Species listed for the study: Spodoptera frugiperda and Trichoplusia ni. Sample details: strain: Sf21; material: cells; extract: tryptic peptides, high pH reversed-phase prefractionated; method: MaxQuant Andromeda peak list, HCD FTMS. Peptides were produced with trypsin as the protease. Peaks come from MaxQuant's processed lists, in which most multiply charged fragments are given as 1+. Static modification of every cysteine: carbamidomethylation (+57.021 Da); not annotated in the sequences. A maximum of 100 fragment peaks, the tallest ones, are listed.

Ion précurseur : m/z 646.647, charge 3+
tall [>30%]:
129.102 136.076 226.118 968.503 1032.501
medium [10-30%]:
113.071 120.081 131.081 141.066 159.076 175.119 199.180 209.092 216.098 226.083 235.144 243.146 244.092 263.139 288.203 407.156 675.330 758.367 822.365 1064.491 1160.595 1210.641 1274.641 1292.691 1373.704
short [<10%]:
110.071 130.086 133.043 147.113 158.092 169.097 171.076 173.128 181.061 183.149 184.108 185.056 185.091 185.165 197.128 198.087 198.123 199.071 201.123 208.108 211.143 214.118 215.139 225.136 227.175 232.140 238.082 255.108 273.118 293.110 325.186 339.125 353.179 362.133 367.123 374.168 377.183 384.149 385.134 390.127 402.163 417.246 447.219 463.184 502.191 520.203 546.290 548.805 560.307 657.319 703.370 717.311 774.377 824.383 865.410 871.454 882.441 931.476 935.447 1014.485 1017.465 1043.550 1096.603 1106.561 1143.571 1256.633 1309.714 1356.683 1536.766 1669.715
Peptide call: GTNEYVNKPIM(ox)EEEIR
Conf.: 0.99
Mods: oxidation on M11
Backbone bonds with an ion: 14 of 15
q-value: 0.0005
Ion assignments:
a2	131.081
Y immonium	136.076
b2-H2O	141.066
y1-NH3	158.092
b2	159.076
y1	175.119
b3-H2O	255.108
b3	273.118
y2	288.203
a4	374.168
internal-YVN	377.183
b4-H2O	384.149
b4-NH3	385.134
b4	402.163
internal-NEY	407.156
y3	417.246
y4	546.290
y5-H2O	657.319
y5	675.330
y6-CH4SO	758.367
y6	822.365
y7-CH4SO	871.454
y7	935.447
y8-CH4SO	968.503
y8-H2O	1014.485
y8	1032.501
y9-CH4SO	1096.603
y9-NH3	1143.571
y9	1160.595
y10-CH4SO	1210.641
y10-H2O	1256.633
y10	1274.641
y11-CH4SO	1309.714
y11-NH3	1356.683
y11	1373.704
y12	1536.766